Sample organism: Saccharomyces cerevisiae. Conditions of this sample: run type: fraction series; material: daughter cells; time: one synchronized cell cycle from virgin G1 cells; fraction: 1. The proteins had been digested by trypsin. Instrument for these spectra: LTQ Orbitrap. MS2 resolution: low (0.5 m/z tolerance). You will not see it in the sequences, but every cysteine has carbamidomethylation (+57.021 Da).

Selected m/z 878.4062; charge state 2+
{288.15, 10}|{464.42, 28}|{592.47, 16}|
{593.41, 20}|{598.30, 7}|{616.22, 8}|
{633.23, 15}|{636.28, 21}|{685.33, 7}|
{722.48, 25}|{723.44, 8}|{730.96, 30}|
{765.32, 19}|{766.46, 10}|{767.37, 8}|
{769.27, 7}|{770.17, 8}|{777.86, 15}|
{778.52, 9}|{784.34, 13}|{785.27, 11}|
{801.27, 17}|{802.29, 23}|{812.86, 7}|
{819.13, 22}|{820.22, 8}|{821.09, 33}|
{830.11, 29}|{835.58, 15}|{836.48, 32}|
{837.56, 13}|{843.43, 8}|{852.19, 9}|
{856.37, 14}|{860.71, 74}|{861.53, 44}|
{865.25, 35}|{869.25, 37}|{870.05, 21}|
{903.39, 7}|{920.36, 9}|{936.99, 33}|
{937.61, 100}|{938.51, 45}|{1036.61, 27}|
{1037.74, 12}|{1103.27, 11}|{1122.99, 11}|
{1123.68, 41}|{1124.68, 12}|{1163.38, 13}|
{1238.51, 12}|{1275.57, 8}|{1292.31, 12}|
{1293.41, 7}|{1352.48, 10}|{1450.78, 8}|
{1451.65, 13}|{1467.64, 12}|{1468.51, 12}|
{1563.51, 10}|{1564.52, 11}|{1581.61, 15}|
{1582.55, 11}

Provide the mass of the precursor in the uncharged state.
With 1.00728 as the proton mass, (m/z − 1.00728) × 2 = 1754.798 Da.

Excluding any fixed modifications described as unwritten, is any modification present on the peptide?
Affirmative: a heavy SILAC label on R16.

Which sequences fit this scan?
NSSDNDSVTNEEGLIR(+6.02) - 99%

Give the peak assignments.
464.42	y4
593.41	y5
616.22	b6-NH3
633.23	b6
722.48	y6
723.44	y6 M+1
777.86	y14²⁺
801.27	b8-H2O
802.29	b8-NH3
836.48	y7
837.56	y7 M+1
869.25	precursor-H2O²⁺
903.39	b9-NH3
920.36	b9
937.61	y8
938.51	y8 M+1
1036.61	y9
1037.74	y9 M+1
1123.68	y10
1124.68	y10 M+1
1163.38	b11
1275.57	b12-NH3
1450.78	y13-NH3
1467.64	y13
1468.51	y13 M+1

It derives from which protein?
Protein SOF1 (SOF1, P33750), residues 159 to 174.

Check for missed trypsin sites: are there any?
Zero.